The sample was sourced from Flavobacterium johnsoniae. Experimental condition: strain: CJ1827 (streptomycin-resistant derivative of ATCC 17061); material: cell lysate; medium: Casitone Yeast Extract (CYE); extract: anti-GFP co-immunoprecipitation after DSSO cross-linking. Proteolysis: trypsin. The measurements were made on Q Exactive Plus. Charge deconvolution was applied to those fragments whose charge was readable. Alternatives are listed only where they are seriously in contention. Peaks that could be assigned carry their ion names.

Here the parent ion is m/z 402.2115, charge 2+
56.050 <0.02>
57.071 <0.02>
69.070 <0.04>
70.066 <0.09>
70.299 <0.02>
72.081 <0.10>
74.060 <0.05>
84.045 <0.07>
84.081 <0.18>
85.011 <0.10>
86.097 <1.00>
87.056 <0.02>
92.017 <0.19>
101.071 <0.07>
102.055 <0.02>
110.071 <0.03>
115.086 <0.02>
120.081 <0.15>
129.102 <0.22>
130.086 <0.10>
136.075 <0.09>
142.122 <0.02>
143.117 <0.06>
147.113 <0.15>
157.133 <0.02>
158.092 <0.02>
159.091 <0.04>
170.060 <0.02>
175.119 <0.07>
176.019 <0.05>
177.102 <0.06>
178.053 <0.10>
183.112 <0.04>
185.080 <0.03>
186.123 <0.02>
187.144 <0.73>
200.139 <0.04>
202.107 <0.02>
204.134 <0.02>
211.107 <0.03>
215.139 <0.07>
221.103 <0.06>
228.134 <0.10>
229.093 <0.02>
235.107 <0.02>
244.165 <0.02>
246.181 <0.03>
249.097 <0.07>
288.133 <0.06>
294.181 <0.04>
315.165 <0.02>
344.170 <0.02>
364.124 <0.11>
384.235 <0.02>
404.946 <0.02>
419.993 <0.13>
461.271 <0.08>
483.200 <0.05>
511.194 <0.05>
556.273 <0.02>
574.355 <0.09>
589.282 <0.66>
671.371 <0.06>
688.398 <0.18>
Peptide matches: not identified
Observed mass: 802.408 Da